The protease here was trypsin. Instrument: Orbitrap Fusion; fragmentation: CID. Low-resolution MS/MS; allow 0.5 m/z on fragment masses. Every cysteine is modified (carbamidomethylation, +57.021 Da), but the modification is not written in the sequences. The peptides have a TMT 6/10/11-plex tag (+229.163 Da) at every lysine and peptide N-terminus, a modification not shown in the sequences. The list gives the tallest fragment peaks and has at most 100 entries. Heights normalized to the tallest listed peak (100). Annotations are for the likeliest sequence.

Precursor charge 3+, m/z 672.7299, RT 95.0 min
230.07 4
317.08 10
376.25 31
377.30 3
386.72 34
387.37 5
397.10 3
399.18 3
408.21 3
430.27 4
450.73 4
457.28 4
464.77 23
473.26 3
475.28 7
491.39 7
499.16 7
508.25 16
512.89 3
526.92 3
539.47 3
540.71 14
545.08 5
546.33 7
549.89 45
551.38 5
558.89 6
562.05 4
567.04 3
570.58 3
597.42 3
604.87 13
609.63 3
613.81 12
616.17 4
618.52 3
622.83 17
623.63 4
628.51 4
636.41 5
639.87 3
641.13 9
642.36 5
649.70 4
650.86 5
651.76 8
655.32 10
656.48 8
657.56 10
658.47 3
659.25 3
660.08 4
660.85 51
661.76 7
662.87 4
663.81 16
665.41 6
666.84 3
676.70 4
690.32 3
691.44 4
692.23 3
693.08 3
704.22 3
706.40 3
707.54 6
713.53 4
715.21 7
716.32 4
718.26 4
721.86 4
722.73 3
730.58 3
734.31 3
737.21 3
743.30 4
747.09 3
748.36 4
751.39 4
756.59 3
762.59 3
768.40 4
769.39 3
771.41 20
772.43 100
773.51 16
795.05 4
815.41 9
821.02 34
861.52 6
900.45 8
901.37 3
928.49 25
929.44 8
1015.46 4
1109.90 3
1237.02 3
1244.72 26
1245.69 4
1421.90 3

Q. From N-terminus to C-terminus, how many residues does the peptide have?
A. 15 amino acid residues.

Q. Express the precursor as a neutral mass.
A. It is 2015.168 Da, since (m/z − 1.00728) × 3 gives that value.

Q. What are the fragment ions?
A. 376.25 = y1; 475.28 = y2; 546.33 = y3; 772.43 = y5; 386.72 = y5^2; 900.45 = y6; 430.27 = b2; 815.41 = b6; 928.49 = b7; 464.77 = b7^2; 508.25 = b8^2; 1244.72 = b10; 622.83 = b10^2; 771.41 = b13^2; 821.02 = b14^2; 457.28 = y2-H2O; 549.89 = b9-H2O^2; 613.81 = b10-H2O^2; 377.30 = y1+i; 773.51 = y5+i; 901.37 = y6+i; 929.44 = b7+i; 1245.69 = b10+i

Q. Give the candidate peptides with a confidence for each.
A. LSVQSAISTQPEAVK
Match confidence: 99%
Alternatives: -

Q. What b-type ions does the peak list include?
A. b2, b6, b7, b8, b10, b13 and b14.

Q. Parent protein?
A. Microtubule-actin cross-linking factor 1, isoforms 1/2/3/4/5 (MACF1, Q9UPN3), residues 4711 to 4725.

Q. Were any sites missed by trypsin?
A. Missed cleavages: none.